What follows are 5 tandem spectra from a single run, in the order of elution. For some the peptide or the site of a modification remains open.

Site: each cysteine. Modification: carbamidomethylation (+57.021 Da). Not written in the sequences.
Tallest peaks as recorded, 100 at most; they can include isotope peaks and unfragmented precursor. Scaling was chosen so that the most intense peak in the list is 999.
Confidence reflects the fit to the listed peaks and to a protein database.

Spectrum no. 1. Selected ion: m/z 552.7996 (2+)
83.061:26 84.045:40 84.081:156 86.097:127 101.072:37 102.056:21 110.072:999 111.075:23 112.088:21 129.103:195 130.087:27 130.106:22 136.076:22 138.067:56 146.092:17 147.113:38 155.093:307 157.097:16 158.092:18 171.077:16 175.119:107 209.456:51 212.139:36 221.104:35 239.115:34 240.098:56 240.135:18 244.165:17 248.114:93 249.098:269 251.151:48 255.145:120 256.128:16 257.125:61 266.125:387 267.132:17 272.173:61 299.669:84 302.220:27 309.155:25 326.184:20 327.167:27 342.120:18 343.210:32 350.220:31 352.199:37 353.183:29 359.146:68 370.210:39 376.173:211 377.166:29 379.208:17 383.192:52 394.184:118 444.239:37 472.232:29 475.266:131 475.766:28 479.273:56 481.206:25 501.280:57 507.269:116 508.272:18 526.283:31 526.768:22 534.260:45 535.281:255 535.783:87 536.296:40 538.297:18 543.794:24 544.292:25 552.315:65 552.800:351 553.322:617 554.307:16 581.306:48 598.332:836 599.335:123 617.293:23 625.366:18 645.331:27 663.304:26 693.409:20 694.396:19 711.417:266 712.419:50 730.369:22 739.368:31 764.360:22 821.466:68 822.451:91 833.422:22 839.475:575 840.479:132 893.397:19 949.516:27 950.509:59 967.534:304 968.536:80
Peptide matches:
- HQQLPGTAPR 99%
Mods: none
Intensity explained: 68%
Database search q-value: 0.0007
Specificity: one end was not made by the enzyme
Fragment ions: imm(Q-NH3) 84.045, imm(L/I) 86.097, imm(Q) 101.072, imm(H) 110.072, imm(H) isotope 111.075, imm(R-NH3) 112.088, y1-NH3 158.092, y1 175.119, b2-H2O 248.114, b2-NH3 249.098, y2-NH3 255.145, internal-PGT 256.128, internal-QQ 257.125, b2 266.125, b2 isotope 267.132, y2 272.173, y6++ 299.669, y3-NH3 326.184, internal-PGTA 327.167, y3 343.210, internal-QQL 370.210, b3-H2O 376.173, b3 394.184, y9-H2O++ 475.266, y9-H2O++ isotope 475.766, a4 479.273, y5 501.280, b4 507.269, b4 isotope 508.272, prec-H2O++ 543.794, prec-NH3++ 544.292, prec++ 552.800, y6-NH3 581.306, y6 598.332, y6 isotope 599.335, y7-H2O 693.409, y7-NH3 694.396, y7 711.417, y7 isotope 712.419, y8-H2O 821.466, y8-NH3 822.451, b8 833.422, y8 839.475, y8 isotope 840.479, y9-H2O 949.516, y9-NH3 950.509, y9 967.534, y9 isotope 968.536

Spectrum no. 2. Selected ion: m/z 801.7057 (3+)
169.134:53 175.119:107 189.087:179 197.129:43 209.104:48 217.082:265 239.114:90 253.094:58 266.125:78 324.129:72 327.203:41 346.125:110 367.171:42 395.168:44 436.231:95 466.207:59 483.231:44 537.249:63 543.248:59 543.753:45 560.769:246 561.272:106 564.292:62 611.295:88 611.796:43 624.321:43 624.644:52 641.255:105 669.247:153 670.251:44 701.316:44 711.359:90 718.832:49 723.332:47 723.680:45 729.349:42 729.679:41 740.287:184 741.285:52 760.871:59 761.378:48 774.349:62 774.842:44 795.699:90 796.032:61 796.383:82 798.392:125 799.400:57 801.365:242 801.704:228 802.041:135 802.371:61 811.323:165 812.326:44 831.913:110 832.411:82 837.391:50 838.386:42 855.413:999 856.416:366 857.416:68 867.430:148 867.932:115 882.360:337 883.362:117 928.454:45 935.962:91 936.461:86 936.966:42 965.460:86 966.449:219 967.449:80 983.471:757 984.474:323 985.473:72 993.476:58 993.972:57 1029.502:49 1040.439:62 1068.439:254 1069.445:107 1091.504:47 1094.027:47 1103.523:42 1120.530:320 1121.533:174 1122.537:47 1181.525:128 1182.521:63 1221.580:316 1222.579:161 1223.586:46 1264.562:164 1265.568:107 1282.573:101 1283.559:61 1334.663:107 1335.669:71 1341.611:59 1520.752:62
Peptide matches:
- SEEADHAAAWLTHQGSFQGGFR as its M+1 isotope 99%
Mods: none
Intensity explained: 90%
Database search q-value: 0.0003
Fragment ions: y1 175.119, a2 189.087, internal-HA 209.104, b2 217.082, internal-TH 239.114, internal-DH 253.094, internal-HQ 266.125, internal-ADH 324.129, b3 346.125, internal-THQ 367.171, internal-ADHA 395.168, y4 436.231, y9-H2O++ 483.231, y10++ 560.769, y10++ isotope 561.272, y5 564.292, y11++ 611.295, y11++ isotope 611.796, a6 641.255, b6 669.247, b6 isotope 670.251, b13-H2O++ 701.316, y6 711.359, y20+++ 729.349, y20+++ isotope 729.679, b7 740.287, b7 isotope 741.285, y13++ 760.871, y13++ isotope 761.378, b14++ 774.349, prec-NH3+++ 795.699, prec-NH3+++ isotope 796.032, y7 798.392, y7 isotope 799.400, prec+++ 801.365, prec+++ isotope 801.704, prec+++ 2nd isotope 802.041, prec+++ 3rd isotope 802.371, b8 811.323, b8 isotope 812.326, y15++ 831.913, y15++ isotope 832.411, y8 855.413, y8 isotope 856.416, y8 2nd isotope 857.416, y16++ 867.430, y16++ isotope 867.932, b9 882.360, b9 isotope 883.362, y17++ 935.962, y17++ isotope 936.461, y17++ 2nd isotope 936.966, y9-H2O 965.460, y9-NH3 966.449, y9-NH3 isotope 967.449, y9 983.471, y9 isotope 984.474, y9 2nd isotope 985.473, y18++ 993.476, y18++ isotope 993.972, a10 1040.439, b10 1068.439, b10 isotope 1069.445, y10 1120.530, y10 isotope 1121.533, y10 2nd isotope 1122.537, b11 1181.525, b11 isotope 1182.521, y11 1221.580, y11 isotope 1222.579, y11 2nd isotope 1223.586, b12-H2O 1264.562, b12-H2O isotope 1265.568, b12 1282.573, y12 1334.663, y12 isotope 1335.669, y13 1520.752

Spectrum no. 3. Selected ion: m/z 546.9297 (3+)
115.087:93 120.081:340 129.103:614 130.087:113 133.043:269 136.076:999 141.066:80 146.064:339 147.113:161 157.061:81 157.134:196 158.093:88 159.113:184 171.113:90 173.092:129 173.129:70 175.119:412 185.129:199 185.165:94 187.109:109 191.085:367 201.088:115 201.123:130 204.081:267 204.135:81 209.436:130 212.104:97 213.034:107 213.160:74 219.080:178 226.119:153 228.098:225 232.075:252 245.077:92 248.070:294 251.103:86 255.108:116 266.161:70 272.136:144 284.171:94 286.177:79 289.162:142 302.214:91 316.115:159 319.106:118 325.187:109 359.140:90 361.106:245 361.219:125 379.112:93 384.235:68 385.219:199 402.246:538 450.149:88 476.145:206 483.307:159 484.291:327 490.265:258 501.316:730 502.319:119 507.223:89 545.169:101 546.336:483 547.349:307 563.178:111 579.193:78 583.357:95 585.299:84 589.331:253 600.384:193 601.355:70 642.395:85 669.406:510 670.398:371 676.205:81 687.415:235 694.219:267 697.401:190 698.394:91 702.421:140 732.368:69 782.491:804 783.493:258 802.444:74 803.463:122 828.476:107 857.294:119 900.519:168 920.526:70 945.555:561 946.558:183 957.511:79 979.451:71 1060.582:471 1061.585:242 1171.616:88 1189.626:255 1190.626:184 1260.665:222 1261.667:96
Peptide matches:
- MSCAEDYLS[-18.0106]VVLNR 90%
Mods: dehydration on S9
Intensity explained: 57%
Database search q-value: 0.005
Fragment ions: imm(C(cam)) 133.043, imm(Y) 136.076, y1-NH3 158.093, internal-AE-CO 173.092, y1 175.119, internal-VL-CO 185.165, a2 191.085, internal-AE 201.088, internal-CA-CO 204.081, internal-VL 213.160, b2 219.080, internal-CA 232.075, internal-ED 245.077, internal-SC 248.070, y2-NH3 272.136, y2 289.162, internal-AED 316.115, internal-SCA 319.106, b3 379.112, y3-H2O 384.235, y3-NH3 385.219, y3 402.246, b4 450.149, internal-CAED 476.145, y4-H2O 483.307, y4-NH3 484.291, y4 501.316, y4 isotope 502.319, b5 579.193, y5-NH3 583.357, y5 600.384, y6 669.406, b6-H2O 676.205, b6 694.219, y7 782.491, y7 isotope 783.493, y8 945.555, y8 isotope 946.558, y9 1060.582, y9 isotope 1061.585, y10-H2O 1171.616, y10 1189.626, y10 isotope 1190.626, y11 1260.665, y11 isotope 1261.667

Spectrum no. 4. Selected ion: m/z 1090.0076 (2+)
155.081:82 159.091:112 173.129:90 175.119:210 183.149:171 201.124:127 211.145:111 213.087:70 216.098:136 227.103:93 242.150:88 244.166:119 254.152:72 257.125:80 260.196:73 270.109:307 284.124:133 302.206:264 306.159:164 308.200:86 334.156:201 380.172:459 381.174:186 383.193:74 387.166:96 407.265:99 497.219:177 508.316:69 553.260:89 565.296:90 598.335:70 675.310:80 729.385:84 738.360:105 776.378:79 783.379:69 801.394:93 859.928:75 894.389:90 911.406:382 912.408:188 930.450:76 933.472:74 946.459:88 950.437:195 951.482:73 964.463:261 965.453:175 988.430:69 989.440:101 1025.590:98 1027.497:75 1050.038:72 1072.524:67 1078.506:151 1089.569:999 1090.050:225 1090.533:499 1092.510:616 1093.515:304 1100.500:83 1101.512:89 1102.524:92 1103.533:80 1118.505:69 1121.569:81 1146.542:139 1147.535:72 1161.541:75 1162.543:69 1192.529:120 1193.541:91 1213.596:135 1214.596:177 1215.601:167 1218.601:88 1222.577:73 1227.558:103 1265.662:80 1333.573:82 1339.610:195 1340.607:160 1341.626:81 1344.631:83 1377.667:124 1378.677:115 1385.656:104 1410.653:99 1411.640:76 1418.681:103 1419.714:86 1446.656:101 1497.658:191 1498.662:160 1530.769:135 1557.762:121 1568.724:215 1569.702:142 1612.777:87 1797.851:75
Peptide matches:
- WFYIASAFNNPEFNQSSR as its M+1 isotope 99%
Mods: none
Intensity explained: 23%
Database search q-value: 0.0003
Fragment ions: imm(W) 159.091, y1 175.119, a2 306.159, b2 334.156, b3 497.219, y6 738.360, y8-H2O 946.459, y8 964.463, a9 1072.524, y9 1078.506, b9 1100.500, b9 isotope 1101.512, b9 2nd isotope 1102.524, b9 3rd isotope 1103.533, y10 1192.529, y10 isotope 1193.541, y11 1339.610, y11 isotope 1340.607, y12 1410.653, y13 1497.658, y13 isotope 1498.662, y14 1568.724, b13-H2O 1569.702

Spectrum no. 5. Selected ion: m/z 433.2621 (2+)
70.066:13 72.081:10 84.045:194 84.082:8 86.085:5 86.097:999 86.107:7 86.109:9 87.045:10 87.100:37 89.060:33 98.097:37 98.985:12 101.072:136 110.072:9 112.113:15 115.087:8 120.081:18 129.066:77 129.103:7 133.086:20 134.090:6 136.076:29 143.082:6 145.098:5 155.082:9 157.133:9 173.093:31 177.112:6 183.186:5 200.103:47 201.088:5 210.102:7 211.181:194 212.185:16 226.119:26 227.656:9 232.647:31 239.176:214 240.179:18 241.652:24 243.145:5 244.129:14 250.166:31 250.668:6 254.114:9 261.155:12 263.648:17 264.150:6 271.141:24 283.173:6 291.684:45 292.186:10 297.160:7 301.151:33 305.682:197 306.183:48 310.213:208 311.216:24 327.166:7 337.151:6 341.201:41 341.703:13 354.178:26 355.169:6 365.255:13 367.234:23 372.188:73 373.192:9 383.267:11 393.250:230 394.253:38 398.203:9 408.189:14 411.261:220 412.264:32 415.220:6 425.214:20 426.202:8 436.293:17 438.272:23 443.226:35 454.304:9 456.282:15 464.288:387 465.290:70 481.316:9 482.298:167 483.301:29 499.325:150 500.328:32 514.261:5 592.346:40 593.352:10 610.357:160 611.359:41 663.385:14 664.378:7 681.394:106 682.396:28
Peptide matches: unknown

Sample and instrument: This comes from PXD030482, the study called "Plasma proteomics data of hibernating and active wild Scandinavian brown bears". The biological source of the sample is Ursus arctos arctos. Recorded for this sample: material: blood plasma (EDTA); extract: 50K MWCO filter permeate. For digestion, trypsin was used. Instrument and fragmentation method: Q Exactive HF, HCD.